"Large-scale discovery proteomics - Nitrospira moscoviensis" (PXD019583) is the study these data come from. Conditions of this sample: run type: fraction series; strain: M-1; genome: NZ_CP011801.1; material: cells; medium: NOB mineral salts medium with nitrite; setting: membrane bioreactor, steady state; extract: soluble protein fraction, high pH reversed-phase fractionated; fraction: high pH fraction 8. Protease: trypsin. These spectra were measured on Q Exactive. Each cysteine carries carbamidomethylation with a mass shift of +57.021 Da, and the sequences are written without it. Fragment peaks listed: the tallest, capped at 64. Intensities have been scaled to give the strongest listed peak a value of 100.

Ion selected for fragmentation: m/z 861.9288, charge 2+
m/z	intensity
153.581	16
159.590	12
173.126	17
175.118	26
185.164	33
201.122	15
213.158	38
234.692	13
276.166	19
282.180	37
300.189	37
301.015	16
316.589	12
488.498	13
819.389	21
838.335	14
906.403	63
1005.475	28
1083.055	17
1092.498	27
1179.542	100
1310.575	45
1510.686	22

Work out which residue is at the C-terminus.
Arginine, written R.

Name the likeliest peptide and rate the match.
LVSLMSSVSGEEVETR, high

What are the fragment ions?
* 175.118 = y1
* 276.166 = y2
* 819.389 = y7
* 906.403 = y8
* 1005.475 = y9
* 1092.498 = y10
* 1179.542 = y11
* 1310.575 = y12
* 1510.686 = y14
* 213.158 = b2
* 300.189 = b3
* 282.180 = b3-H2O
* 185.164 = a2
* 173.126 = internal SL-CO
* 201.122 = internal SL

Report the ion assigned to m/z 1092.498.
The identity of the m/z 1092.498 peak is y10: the last 10 residues (SVSGEEVETR), charge 1+.

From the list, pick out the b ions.
b2 and b3.

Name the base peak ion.
m/z 1179.542: y11, the last 11 residues (SSVSGEEVETR), charge 1+.